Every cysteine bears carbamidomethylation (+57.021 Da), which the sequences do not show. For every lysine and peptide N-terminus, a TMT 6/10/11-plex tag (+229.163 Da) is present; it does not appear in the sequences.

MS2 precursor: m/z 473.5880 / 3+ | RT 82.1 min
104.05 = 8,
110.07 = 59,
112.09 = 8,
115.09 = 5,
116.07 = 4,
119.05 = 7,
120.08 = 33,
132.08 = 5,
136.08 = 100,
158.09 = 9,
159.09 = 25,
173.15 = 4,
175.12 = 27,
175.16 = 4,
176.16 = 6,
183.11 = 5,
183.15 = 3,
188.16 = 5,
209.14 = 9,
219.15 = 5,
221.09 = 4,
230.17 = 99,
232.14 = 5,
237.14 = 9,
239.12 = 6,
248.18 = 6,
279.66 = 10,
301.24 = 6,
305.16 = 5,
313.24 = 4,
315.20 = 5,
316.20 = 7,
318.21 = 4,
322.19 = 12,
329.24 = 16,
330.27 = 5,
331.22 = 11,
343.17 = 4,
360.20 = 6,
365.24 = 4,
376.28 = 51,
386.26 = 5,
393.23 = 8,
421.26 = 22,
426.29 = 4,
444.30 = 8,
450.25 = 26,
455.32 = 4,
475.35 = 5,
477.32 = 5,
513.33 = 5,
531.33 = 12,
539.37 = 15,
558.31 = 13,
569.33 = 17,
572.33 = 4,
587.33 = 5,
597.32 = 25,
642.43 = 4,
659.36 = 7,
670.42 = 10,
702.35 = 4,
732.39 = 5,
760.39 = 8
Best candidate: YGFYTHVFR
ID confidence: very strong, 99%
Modifications: only the fixed ones | Cleavages seen: 8 of 8 | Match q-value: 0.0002 | Precursor neutral mass: 1417.742 Da
Fragment matches:
110.07  imm H
112.09  imm R-NH3
120.08  imm F
136.08  imm Y
158.09  y1-NH3
175.12  y1
209.14  int. HV-CO
230.17  cleaved tag
237.14  int. HV
239.12  int. TH
279.66  y4^2
305.16  y2-NH3
322.19  y2
365.24  a1
393.23  b1
421.26  y3
450.25  b2
558.31  y4
569.33  a3
597.32  b3
659.36  y5
732.39  a4
760.39  b4

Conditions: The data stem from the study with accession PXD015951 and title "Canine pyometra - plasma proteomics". Organism(s): Canis lupus familiaris. The sample: material: blood plasma. Peptides were produced with trypsin as the protease. Spectra from Q Exactive Plus.